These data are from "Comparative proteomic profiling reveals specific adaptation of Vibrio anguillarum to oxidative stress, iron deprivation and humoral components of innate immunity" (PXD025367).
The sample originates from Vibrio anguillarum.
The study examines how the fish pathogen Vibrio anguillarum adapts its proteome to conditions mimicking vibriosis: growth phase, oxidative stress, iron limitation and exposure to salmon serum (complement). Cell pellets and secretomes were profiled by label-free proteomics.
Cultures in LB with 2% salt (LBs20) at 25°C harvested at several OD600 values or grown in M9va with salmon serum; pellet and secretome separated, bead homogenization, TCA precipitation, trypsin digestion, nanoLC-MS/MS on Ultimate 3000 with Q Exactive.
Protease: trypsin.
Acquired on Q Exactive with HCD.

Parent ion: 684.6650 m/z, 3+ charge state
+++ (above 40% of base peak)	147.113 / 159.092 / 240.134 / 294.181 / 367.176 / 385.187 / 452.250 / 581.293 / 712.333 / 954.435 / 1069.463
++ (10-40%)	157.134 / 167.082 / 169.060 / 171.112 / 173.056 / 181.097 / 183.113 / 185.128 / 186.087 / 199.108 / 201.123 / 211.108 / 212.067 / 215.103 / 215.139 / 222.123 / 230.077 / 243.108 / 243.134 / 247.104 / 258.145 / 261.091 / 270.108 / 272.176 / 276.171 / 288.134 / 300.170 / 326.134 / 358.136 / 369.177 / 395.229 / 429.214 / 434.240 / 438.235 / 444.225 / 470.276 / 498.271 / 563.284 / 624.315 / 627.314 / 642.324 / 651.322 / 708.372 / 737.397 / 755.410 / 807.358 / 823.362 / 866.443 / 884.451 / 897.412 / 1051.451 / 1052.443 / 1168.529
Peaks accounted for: 159.09 immonium W, 712.33 y6, 240.13 b2-H2O, 452.25 y4, 385.19 int PTW, 581.29 y5, 367.18 int PTW-H2O, 294.18 y2, 954.44 y9, 1069.46 y10, 147.11 y1, 627.31 int PTWIE, 737.40 b6-H2O, 243.13 int IE, 498.27 int PTWI, 258.15 b2, 199.11 int PT, 642.32 b5, 624.32 b5-H2O, 186.09 int GQ, 215.10 int VD, 897.41 y8, 288.13 int TW, 563.28 y5-H2O, 215.14 int IE-CO, 181.10 int PT-H2O, 171.11 int PT-CO, 823.36 y7-NH3, 230.08 int DGG, 272.18 int WI-CO, 173.06 int DG, 434.24 y4-H2O, 866.44 b7-H2O, 243.11 int GGQ, 395.23 y3, 358.14 int DGGQ, 884.45 b7, 300.17 int WI, 755.41 b6, 261.09 int ME, 1052.44 y10-NH3, 429.21 int WIE, 276.17 y2-H2O, 438.24 b4-H2O, 1051.45 y10-H2O, 1168.53 y11
Ranked matches:
#1 EKPTWIEVDGGQMEGTFK - 99%
Mods: none
Formula: C91H138N22O30S
Calculated mass: 2050.9670 Da
Mass error: +3.0 ppm
Cleavages seen: 13 of 17
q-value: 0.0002
From protein: Small ribosomal subunit protein uS4 (rpsD, A0A191W6K0)